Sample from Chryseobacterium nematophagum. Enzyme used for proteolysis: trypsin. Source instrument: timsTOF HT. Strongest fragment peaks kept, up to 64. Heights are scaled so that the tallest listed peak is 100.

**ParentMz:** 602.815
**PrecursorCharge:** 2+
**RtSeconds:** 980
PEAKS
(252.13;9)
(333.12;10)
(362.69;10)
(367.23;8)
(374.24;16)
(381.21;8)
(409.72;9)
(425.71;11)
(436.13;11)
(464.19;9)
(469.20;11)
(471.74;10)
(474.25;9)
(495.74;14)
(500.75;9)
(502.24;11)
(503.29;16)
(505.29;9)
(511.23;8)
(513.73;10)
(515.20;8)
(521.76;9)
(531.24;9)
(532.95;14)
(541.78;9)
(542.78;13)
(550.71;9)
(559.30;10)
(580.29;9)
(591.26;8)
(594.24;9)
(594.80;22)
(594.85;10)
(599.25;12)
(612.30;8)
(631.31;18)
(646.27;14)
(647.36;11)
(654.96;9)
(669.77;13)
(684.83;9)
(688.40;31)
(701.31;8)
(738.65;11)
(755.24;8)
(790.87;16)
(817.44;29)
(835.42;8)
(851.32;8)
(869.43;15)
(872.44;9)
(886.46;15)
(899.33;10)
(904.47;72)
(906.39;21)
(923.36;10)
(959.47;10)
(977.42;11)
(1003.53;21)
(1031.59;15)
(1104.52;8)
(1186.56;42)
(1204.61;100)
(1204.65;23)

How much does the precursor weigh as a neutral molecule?
By the relation M = (m/z − 1.00728) × 2, M is 1203.615 Da.

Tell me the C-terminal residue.
K = lysine.

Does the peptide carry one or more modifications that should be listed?
No, nothing to report.

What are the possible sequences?
1. SNVSEGKENLK (confidence 99%)

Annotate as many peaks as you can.
  374.24 y3+
  503.29 y4+
  559.30 y10++
  688.40 y6+
  817.44 y7+
  886.46 y8-H2O+
  904.47 y8+
  1003.53 y9+
  1204.61 precursor+

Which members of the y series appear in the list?
y3, y4, y6, y7, y8, y9 and y10.